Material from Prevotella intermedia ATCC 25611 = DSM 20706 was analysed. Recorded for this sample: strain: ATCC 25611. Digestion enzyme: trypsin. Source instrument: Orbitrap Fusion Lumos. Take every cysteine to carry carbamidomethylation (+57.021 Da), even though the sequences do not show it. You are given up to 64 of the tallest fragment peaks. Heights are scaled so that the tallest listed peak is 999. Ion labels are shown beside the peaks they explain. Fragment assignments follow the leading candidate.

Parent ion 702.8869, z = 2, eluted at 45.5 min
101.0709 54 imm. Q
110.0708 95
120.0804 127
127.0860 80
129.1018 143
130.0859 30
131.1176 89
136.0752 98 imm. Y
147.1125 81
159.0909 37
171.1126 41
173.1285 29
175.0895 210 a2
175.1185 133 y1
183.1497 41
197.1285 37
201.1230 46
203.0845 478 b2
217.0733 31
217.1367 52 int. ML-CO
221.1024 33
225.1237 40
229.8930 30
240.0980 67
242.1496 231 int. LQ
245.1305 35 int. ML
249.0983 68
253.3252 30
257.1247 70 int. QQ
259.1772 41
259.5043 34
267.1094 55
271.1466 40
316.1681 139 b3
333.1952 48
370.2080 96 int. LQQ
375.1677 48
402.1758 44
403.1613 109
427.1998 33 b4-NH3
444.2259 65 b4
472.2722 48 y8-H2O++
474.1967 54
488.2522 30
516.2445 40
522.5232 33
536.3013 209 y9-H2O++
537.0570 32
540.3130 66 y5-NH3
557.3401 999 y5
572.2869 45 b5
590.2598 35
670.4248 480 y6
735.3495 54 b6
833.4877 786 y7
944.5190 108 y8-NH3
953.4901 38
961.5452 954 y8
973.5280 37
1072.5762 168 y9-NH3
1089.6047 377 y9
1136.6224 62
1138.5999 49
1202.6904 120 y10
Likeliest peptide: AMLQQYLPSVVR
Confidence: confident
Could also be: none close
Chemical formula: C63H105N17O17S
Calculated mass: 1403.7595 Da
Share of listed intensity explained: 75%
Bonds covered: 7 of 11
Stretches of unproven order: A1-M2, P8-V11